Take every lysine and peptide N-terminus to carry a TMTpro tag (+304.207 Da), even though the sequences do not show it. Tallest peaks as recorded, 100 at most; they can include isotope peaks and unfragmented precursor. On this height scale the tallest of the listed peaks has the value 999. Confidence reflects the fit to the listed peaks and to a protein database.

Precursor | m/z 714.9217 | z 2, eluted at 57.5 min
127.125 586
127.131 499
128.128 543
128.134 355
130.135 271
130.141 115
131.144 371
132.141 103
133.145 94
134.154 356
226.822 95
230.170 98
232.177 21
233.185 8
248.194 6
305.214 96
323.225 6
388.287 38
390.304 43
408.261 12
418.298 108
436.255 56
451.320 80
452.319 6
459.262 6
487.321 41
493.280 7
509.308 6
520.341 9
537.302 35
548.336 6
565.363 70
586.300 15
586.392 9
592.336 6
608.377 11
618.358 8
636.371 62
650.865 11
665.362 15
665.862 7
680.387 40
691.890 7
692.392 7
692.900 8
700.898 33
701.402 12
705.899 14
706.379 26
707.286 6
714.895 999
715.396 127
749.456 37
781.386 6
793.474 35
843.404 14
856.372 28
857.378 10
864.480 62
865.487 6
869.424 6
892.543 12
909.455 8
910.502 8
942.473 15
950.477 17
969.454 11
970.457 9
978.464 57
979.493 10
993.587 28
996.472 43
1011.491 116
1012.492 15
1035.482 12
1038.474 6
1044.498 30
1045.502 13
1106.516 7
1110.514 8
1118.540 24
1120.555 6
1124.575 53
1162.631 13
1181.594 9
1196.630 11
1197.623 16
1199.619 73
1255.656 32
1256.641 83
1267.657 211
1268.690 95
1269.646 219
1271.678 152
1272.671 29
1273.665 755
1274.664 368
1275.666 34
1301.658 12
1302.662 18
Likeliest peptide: MTVIDNK - almost certain
Modified residues: only the fixed ones | Formula: C50[13C]14H111N11[15N]4O18S | Intensity explained: 47% | Cleavages seen: 6 of 6 | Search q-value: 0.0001 | Neutral mass: 1427.829 Da | Stretches of unproven order: none
Peaks accounted for:
451.32 y1 +K
565.36 y2 +N
680.39 y3 +D
793.47 y4 +I
892.54 y5 +V
993.59 y6 +T
436.26 b1 +M
537.30 b2 +T
636.37 b3 +V
749.46 b4 +I
864.48 b5 +D
548.34 y2-NH3
618.36 b3-H2O
408.26 a1
509.31 a2
608.38 a3
305.21 tag ion
127.13 reporter
127.13 reporter
128.13 reporter
128.13 reporter
130.14 reporter
130.14 reporter
131.14 reporter
132.14 reporter
133.15 reporter
134.15 reporter
865.49 b5 iso1

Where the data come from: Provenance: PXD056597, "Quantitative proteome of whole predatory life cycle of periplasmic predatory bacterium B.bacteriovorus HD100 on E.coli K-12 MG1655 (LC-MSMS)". This sample is of Bdellovibrio bacteriovorus HD100 origin. Digested with trypsin. Mass spectrometer: Orbitrap Fusion Lumos.